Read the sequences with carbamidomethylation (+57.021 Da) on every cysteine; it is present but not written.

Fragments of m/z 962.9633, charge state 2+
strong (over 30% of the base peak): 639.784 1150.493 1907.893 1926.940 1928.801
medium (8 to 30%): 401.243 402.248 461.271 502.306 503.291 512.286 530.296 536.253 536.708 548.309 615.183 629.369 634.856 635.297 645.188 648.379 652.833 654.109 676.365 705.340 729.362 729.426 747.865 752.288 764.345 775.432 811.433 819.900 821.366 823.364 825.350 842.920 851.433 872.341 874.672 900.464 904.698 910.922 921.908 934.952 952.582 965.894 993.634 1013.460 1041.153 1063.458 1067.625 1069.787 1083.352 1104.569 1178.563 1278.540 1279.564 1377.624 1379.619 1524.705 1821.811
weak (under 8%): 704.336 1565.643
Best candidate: SVTLFVQSNQGEEETTR 0.99
Calculated monoisotopic mass: 1923.9174 Da | Error: -2.8 ppm | Share of listed intensity explained: 30% | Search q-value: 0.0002 | Protein: Thioredoxin-like protein 1 (Txnl1, Q8CDN6) | Protein's organism: Mus musculus | Observed mass: 1923.912 Da | Termini: one end was not made by the enzyme | Order taken from the database: S1-L4, N9-Q10, E13-R17
Peak assignments:
635.297 → y5
764.345 → y6 +E
821.366 → y7 +G
1063.458 → y9 +NQ
1150.493 → y10 +S
1278.540 → y11 +Q
639.784 → y11(2+)
1377.624 → y12 +V
1524.705 → y13 +F
401.243 → b4
548.309 → b5 +F
775.432 → b7 +VQ
1104.569 → b10 +SNQ
910.922 → y16-NH3(2+)
530.296 → b5-H2O
629.369 → b6-H2O

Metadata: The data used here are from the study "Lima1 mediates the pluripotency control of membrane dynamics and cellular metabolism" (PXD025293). The analysed material came from Mus musculus. The sample: treatment: proximity-dependent biotinylation of Lima1 interactors; extract: anti-biotin antibody enrichment of biotinylated peptides. The digesting enzyme was trypsin. MS instrument: timsTOF Pro. Fragments with a clear isotope pattern were recalculated as singly charged ions.